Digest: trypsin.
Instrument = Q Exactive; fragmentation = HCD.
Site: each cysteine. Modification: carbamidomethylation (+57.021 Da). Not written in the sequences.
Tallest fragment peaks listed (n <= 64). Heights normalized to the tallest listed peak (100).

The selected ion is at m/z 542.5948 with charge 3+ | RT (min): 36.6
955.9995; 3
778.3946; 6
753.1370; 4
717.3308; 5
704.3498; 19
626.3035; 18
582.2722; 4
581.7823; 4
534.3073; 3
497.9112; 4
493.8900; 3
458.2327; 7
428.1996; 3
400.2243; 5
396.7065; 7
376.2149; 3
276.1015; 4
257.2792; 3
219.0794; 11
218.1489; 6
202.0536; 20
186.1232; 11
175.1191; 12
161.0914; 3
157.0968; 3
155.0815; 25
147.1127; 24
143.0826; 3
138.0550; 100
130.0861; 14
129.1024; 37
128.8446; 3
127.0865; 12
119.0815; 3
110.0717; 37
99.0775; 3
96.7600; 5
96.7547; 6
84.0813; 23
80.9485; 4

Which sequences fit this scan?
AM[Oxidation]GVAQHHDSVTGTAK [almost certain, 99%]

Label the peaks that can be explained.
147.1127 y(1); 218.1489 y(2); 376.2149 y(4); 778.3946 y(8); 458.2327 y(9)(2+); 626.3035 y(12)(2+); 704.3498 y(14)(2+); 219.0794 b(2); 276.1015 b(3); 129.1024 y(1)-H2O; 130.0861 y(1)-NH3; 581.7823 y(11)-H2O(2+); 582.2722 y(11)-NH3(2+); 155.0815 b(2)-CH4SO; 428.1996 b(5)-H2O; 84.0813 Imm-K-NH3; 110.0717 Imm-H